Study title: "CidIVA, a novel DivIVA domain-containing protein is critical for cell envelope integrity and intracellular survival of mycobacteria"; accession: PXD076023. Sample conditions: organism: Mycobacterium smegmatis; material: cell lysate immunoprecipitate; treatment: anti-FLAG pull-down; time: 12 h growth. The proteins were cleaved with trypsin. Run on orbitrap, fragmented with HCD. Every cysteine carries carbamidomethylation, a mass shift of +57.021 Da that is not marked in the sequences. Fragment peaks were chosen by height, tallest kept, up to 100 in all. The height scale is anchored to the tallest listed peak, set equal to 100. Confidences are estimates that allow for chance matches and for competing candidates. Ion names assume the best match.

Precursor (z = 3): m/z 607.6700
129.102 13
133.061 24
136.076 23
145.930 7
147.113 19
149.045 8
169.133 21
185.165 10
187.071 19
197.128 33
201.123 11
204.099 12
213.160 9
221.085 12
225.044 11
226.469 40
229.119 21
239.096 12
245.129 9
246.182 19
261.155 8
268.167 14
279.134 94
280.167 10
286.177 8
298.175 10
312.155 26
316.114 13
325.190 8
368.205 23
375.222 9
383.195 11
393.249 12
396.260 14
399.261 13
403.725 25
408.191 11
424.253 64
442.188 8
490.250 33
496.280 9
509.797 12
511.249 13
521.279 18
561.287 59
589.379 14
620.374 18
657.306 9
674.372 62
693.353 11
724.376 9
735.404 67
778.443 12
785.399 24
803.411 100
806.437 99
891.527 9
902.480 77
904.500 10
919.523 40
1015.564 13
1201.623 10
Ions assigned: y1-H2O (129.102) | y1 (147.113) | a2 (169.133) | internal-LV-CO (185.165) | internal-DA (187.071) | b2 (197.128) | internal-VE-CO (201.123) | internal-LV (213.160) | internal-VE (229.119) | y2 (246.182) | internal-APV (268.167) | internal-PVD (312.155) | internal-ADE (316.114) | y3 (375.222) | a5 (396.260) | b5 (424.253) | y4 (490.250) | y5 (561.287) | b7 (620.374) | y6 (674.372) | b8 (735.404) | a9 (778.443) | y7-H2O (785.399) | y7 (803.411) | b9 (806.437) | a10 (891.527) | y8 (902.480) | b10 (919.523) | y9 (1015.564) | y11 (1201.623)
What it could be: {"PVVGAPVDALVELADEVK": 0.99}
Modified residues: none | Elemental formula: C82H137N19O27 | Theoretical neutral mass: 1819.9931 Da | Mass error: -2.7 ppm | Share of listed intensity explained: 65%